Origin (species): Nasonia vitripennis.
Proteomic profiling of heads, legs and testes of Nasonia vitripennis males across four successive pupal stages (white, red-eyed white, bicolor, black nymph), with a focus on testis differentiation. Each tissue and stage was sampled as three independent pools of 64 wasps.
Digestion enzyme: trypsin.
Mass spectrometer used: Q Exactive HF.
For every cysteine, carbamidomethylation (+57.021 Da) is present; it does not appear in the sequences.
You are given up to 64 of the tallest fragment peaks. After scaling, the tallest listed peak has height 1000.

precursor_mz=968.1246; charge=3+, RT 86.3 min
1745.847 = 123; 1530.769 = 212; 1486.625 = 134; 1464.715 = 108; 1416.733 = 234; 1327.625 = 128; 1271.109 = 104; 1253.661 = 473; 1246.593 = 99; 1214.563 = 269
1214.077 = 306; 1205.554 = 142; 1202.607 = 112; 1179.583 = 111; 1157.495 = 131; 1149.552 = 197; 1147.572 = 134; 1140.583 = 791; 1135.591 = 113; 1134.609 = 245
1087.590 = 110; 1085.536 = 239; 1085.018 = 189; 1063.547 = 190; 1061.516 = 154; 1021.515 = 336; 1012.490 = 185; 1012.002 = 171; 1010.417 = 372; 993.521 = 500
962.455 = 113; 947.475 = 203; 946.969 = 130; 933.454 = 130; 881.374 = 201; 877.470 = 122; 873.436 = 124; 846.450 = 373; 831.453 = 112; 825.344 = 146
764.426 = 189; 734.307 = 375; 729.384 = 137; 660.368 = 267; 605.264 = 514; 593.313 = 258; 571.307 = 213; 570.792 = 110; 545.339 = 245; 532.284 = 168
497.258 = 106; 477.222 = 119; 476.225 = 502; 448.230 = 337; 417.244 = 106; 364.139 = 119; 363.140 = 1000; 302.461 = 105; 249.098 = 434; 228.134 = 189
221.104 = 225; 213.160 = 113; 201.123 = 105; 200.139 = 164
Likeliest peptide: (pyro)-QHNLEEFEFSQNYLFFWDKIER
Estimated confidence: 0.99
Modified residues: cyclisation to pyroglutamate on the N-terminus | Molecular formula: C137H184N32O39 | Precursor mass error: +4.2 ppm | Intensity explained: 68% | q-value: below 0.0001 | Protein: Bleomycin hydrolase (100117484, A0A7M7H9Q7) | Protein positions: 92-113
Peaks accounted for: 200.139 -> internal NL-28; 221.104 -> a2; 228.134 -> internal NL; 249.098 -> b2; 363.140 -> b3; 417.244 -> y3; 448.230 -> a4; 476.225 -> b4; 497.258 -> y7^2; 545.339 -> y4; 570.792 -> y8^2; 605.264 -> b5; 660.368 -> y5; 734.307 -> b6; 825.344 -> b13^2; 846.450 -> y6; 873.436 -> y13^2; 881.374 -> b7; 946.969 -> y14^2; 947.475 -> y14^2 M+1; 962.455 -> precursor-17^3; 993.521 -> y7; 1010.417 -> b8; 1085.018 -> y16^2; 1140.583 -> y8; 1149.552 -> y17^2; 1157.495 -> b9; 1205.554 -> y18-17^2; 1214.077 -> y18^2; 1253.661 -> y9; 1327.625 -> y20^2; 1416.733 -> y10; 1486.625 -> b12; 1530.769 -> y11; 1745.847 -> y13